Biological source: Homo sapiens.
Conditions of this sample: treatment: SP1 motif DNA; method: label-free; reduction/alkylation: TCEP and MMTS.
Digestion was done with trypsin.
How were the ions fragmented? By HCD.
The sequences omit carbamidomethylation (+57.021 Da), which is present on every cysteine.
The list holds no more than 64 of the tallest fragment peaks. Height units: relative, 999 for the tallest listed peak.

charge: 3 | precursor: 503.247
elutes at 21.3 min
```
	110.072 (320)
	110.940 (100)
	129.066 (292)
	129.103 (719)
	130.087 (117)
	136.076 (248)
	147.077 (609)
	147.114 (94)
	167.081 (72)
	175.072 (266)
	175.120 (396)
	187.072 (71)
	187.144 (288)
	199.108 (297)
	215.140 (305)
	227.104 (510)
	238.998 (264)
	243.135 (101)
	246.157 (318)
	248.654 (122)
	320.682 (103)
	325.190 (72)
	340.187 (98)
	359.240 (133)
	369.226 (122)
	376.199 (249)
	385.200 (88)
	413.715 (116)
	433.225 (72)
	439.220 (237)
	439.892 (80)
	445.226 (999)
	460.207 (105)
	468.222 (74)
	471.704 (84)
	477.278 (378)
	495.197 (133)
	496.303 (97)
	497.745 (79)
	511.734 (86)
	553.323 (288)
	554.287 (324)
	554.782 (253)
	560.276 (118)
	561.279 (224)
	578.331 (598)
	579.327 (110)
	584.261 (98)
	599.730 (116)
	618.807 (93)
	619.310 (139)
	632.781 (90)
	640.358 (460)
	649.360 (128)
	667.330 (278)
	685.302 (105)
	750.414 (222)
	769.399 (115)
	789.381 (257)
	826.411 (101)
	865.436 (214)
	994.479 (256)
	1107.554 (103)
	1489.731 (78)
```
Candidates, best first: {"SSPELEDTATSSKR": "99%"}
PTMs: none; Elemental formula: C60H102N18O27; Explained intensity: 40%; Protein: Proliferation marker protein Ki-67 (MKI67, P46013); Location: 2827-2840
Peak labels:
y1	175.120
y4	477.278
y5	578.331
y6	649.360
y6 2+	325.190
y7	750.414
y8	865.436
y8 2+	433.225
y9	994.479
y9 2+	497.745
y10	1107.554
y10 2+	554.287
y11 2+	618.807
y12 2+	667.330
y12 3+	445.226
b2	175.072
a2	147.077
PEL internal	340.187
PELED internal	584.261
PELEDT internal	685.302
y11 2+ isotope	619.310